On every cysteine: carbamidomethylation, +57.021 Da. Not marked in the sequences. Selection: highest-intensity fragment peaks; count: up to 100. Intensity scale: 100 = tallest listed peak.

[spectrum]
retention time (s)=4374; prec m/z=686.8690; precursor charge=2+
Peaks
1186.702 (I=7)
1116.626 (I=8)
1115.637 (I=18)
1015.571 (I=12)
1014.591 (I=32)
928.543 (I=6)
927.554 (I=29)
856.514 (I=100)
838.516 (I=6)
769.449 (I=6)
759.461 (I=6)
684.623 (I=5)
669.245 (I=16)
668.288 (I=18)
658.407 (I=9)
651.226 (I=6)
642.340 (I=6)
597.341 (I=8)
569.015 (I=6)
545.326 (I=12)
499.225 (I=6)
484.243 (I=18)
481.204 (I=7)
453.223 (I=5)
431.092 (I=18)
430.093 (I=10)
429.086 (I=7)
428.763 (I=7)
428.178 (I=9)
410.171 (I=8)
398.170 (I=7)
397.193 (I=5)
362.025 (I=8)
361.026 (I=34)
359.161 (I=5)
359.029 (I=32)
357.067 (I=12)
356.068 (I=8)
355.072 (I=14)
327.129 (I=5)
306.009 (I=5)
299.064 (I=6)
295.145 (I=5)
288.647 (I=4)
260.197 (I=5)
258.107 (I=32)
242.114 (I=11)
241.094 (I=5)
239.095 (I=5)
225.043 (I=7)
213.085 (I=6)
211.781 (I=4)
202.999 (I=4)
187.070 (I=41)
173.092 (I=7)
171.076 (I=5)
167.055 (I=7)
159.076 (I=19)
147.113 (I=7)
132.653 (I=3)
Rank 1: DAATSAPTLGDLLK - 0.99
Mods: none; Elemental formula: C59H101N15O22; Theoretical neutral mass: 1371.7246 Da; Precursor error: -0.8 ppm; Share of listed intensity explained: 50%; Bond coverage: 10 of 13; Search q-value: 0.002; Order taken from the database: D1-A2, G10-L12
Peak labels:
ion	m/z
y1	147.11
a2	159.08
internal-AT	173.09
b2	187.07
b3	258.11
y2	260.20
b4	359.16
b5-H2O	428.18
y8²⁺	428.76
internal-PTLGD	484.24
y5	545.33
y6	658.41
y7	759.46
y8-H2O	838.52
y8	856.51
y9	927.55
y10	1014.59
y11	1115.64

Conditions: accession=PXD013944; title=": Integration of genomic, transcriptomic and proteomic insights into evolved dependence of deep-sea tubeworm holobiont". The sample was digested using trypsin. Recorded on LTQ Orbitrap.